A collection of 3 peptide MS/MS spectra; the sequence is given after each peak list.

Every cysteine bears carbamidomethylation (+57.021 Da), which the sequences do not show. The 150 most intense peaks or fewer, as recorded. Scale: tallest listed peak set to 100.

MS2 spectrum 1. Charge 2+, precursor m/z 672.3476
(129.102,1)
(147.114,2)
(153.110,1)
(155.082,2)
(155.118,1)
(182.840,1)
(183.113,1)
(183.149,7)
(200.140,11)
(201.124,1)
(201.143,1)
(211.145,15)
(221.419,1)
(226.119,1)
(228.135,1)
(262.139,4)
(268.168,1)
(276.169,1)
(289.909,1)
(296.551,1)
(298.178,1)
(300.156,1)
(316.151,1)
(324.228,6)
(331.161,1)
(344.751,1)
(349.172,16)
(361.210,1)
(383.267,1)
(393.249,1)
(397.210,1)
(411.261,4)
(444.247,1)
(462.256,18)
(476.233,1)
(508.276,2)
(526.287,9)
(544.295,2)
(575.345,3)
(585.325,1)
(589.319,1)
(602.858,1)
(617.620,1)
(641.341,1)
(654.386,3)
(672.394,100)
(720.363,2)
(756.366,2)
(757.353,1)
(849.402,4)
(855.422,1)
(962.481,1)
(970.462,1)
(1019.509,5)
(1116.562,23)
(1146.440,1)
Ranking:
1) NIPGIEMLN(+0.98)VDK (near certain, 99%)
Precursor error: +0.3 ppm
Cleavages seen: 10 of 11
Protein: 60S ribosomal protein L4 (LOC113508986, A0A7E5X5U8)
Species: Trichoplusia ni
Assigned peaks: 129.102 -> y1-H2O; 147.114 -> y1; 200.140 -> a2; 201.143 -> a2 13C; 228.135 -> b2; 262.139 -> y2; 268.168 -> IPG internal; 300.156 -> GIE internal; 361.210 -> y3; 397.210 -> PGIE internal; 476.233 -> y4; 589.319 -> y5; 720.363 -> y6; 849.402 -> y7; 962.481 -> y8; 1019.509 -> y9; 1116.562 -> y10

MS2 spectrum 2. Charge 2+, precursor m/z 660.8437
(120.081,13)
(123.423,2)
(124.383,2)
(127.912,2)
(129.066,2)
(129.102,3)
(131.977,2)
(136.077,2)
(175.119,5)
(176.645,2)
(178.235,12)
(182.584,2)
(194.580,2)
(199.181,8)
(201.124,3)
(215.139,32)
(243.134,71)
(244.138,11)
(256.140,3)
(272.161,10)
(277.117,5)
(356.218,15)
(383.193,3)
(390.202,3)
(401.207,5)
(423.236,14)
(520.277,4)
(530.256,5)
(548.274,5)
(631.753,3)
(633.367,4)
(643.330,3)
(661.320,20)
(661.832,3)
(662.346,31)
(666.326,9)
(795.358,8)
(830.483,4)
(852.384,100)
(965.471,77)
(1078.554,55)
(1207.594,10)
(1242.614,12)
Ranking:
1) IEILGEQDFTR (near certain, 99%)
Precursor error: +0.5 ppm
Cleavages seen: 8 of 10
Peptide ends: one end was not made by the enzyme
Assigned peaks: 120.081 -> F immonium; 175.119 -> y1; 215.139 -> a2; 243.134 -> b2; 244.138 -> b2 13C; 356.218 -> b3; 423.236 -> y3; 666.326 -> y5; 795.358 -> y6; 852.384 -> y7; 965.471 -> y8; 1078.554 -> y9; 1207.594 -> y10

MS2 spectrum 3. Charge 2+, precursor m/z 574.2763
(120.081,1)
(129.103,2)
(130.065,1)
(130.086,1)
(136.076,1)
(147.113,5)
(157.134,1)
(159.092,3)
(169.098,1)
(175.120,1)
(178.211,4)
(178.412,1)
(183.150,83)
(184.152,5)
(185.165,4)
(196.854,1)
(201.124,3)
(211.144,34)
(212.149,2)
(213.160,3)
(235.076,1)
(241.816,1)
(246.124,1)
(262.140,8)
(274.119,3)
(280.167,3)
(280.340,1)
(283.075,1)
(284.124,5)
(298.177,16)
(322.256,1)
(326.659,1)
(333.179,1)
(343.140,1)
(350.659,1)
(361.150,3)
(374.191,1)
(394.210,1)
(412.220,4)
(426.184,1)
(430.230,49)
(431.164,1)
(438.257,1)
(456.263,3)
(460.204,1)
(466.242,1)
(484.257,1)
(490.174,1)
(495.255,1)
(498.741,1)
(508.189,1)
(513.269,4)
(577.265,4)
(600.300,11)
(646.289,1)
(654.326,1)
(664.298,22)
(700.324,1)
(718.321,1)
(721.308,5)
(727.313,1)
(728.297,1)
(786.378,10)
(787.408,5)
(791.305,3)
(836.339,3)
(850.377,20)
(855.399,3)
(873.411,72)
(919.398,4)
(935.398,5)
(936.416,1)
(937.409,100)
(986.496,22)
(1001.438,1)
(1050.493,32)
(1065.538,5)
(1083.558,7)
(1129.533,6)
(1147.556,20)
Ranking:
1) PLSWSM(+15.99)PADK (near certain, 99%)
Precursor error: +0.1 ppm
Cleavages seen: 9 of 9
Assigned peaks: 129.103 -> y1-H2O; 130.086 -> y1-NH3; 147.113 -> y1; 159.092 -> W immonium; 169.098 -> PA internal; 183.150 -> a2; 184.152 -> a2 13C; 201.124 -> LS internal; 211.144 -> b2; 212.149 -> b2 13C; 235.076 -> SM(+15.99) internal; 246.124 -> SW-CO internal; 262.140 -> y2; 274.119 -> SW internal; 280.167 -> b3-H2O; 284.124 -> PAD internal; 298.177 -> b3; 333.179 -> y3; 343.140 -> SWS-H2O internal; 361.150 -> SWS internal; 412.220 -> y4-H2O; 430.230 -> y4; 456.263 -> a4; 460.204 -> y8-H2O^2; 466.242 -> b4-H2O; 484.257 -> b4; 508.189 -> SWSM(+15.99) internal; 513.269 -> y5-CH4SO; 577.265 -> y5; 600.300 -> y6-CH4SO; 646.289 -> y6-H2O; 654.326 -> b6-CH4SO; 664.298 -> y6; 718.321 -> b6; 786.378 -> y7-CH4SO; 850.377 -> y7; 873.411 -> y8-CH4SO; 919.398 -> y8-H2O; 937.409 -> y8; 986.496 -> y9-CH4SO; 1001.438 -> b9; 1050.493 -> y9

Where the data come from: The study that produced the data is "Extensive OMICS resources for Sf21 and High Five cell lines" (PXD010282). Species listed for the study: Spodoptera frugiperda and Trichoplusia ni. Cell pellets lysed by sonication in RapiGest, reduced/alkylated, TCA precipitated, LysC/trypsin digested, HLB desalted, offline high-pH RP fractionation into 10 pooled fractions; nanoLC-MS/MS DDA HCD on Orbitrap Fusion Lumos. The proteins underwent trypsin digestion. Fragments with a clear isotope pattern were recalculated as singly charged ions.